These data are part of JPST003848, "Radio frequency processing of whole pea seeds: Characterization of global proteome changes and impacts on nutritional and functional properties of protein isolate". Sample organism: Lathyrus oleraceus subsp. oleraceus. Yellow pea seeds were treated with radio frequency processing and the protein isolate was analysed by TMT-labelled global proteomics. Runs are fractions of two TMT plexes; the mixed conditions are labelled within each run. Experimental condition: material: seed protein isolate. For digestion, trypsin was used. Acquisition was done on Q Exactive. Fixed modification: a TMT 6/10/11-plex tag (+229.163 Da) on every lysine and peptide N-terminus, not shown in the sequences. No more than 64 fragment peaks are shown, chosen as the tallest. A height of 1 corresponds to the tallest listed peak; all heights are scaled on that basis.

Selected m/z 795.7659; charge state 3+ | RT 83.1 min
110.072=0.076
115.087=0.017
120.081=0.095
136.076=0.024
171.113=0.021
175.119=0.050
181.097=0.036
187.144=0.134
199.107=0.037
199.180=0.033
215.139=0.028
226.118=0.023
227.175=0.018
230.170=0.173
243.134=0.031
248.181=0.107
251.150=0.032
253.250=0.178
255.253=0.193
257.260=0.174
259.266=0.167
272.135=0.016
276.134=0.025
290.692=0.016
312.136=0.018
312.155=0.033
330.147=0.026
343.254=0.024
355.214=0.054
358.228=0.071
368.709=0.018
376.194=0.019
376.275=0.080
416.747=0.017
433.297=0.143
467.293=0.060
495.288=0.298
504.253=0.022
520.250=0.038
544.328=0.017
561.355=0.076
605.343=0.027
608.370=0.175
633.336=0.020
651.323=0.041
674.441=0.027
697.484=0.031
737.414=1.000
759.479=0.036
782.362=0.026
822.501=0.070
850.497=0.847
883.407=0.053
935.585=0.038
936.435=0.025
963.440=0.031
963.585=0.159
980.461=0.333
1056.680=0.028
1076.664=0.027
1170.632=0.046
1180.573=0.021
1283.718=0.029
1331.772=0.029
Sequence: QHLELLLESIPTMFQSNR
Probability: 99%
PTMs: only the fixed ones
Formula: C103[13C]4H174N27[15N]O31S
Matched intensity: 69%
Backbone bonds with an ion: 15 of 17
Protein match: Protein transport protein Sec24-like At4g32640 (KIW84_066222, A0A9D4WF72)
Position in protein: 585-602
Protein's organism: Pisum sativum
Fragment annotation: imm. H 110.072, imm. F 120.081, int PT-CO 171.113, y1 175.119, int PT-H2O 181.097, int PT 199.107, int LL-CO 199.180, int LE-CO 215.139, int LL 227.175, whole tag 230.170, int LE 243.134, int HL 251.150, y2-NH3 272.135, int FQ 276.134, int PTM-H2O 312.136, int PTM 330.147, b1 358.228, y3 376.194, b5-H2O++ 416.747, a2 467.293, b2 495.288, y4 504.253, b3 608.370, y5 651.323, b4 737.414, y6 782.362, a5 822.501, b5 850.497, y7 883.407, a6 935.585, y8-NH3 963.440, b6 963.585, y8 980.461, b7 1076.664, y10 1180.573